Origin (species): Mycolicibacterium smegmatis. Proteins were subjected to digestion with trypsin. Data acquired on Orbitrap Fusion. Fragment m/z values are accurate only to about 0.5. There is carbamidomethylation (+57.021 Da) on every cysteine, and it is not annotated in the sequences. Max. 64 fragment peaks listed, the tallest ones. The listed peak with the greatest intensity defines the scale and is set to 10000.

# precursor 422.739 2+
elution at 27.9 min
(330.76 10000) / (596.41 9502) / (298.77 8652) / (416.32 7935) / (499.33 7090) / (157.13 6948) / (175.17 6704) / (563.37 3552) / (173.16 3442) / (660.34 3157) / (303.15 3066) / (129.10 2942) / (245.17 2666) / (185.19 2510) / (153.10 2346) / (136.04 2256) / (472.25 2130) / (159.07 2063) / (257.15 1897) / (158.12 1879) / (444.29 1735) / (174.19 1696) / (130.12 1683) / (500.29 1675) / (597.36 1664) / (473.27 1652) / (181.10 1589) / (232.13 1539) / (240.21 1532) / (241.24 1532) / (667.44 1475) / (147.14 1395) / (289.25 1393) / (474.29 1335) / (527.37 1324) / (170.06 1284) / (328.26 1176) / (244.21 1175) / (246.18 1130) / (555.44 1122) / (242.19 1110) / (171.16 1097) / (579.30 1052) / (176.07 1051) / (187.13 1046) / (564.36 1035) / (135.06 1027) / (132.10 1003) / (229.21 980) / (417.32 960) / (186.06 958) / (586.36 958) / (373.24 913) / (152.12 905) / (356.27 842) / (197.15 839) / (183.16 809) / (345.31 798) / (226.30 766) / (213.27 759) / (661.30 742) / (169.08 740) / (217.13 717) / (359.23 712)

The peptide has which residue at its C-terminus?
R = arginine.

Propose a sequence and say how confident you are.
IAPM[+15.9949]LGAR [confident]

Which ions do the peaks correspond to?
157.13 (a(2) or y(1)-18); 175.17 (y(1)); 185.19 (b(2)); 229.21 (y(2)-17); 246.18 (y(2)); 303.15 (y(3)); 330.76 (y(6)^2); 416.32 (y(4)); 417.32 (y(4) isotope); 563.37 (y(5)); 564.36 (y(5) isotope); 660.34 (y(6)); 661.30 (y(6) isotope)

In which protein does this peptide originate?
DNA 3'-5' helicase (MSMEG_5706, A0R451), residues 161 to 168 (shared; other genes: 1).

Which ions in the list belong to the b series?
b2.

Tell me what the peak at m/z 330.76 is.
The ion y(6)^2 accounts for m/z 330.76: the last 6 residues (PMLGAR), charge 2+.